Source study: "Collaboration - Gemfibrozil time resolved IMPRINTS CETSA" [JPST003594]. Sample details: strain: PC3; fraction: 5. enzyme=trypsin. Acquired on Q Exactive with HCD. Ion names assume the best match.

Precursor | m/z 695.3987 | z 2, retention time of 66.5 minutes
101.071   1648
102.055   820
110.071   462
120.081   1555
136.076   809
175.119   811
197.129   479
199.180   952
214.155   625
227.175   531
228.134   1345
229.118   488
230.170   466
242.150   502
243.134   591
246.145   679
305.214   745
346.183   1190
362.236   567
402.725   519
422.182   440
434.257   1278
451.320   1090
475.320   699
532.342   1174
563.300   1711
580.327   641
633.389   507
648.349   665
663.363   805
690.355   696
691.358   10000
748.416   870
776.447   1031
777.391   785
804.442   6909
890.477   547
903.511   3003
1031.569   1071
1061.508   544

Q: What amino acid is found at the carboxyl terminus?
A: Asparagine [N].

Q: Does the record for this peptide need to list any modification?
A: Yes; a TMTpro tag on the N-terminus.

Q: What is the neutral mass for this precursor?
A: Subtract 1.00728 from the m/z and multiply the result by 2: 1388.783 Da.

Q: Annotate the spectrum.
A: 101.071: imm(Q), 102.055: imm(E), 199.180: int. LL-CO, 214.155: int. QI-CO, 227.175: int. LL, 228.134: y2-H2O, 229.118: y2-NH3, 242.150: int. QI, 246.145: y2, 305.214: tag ion, 434.257: b1, 563.300: b2, 663.363: a3, 691.358: b3, 776.447: a4, 804.442: b4, 903.511: b5, 1031.569: b6

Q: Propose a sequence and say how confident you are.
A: [TMTpro]-EEQIVQLLN 99%

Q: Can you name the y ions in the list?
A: y2.

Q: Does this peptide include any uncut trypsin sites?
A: No missed sites.

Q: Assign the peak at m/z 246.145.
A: At m/z 246.145 the ion is y2, which denotes the last 2 residues (LN), charge 1+.

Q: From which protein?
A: ATP-dependent DNA/RNA helicase DHX36 (DHX36, Q9H2U1), residues 92 to 100.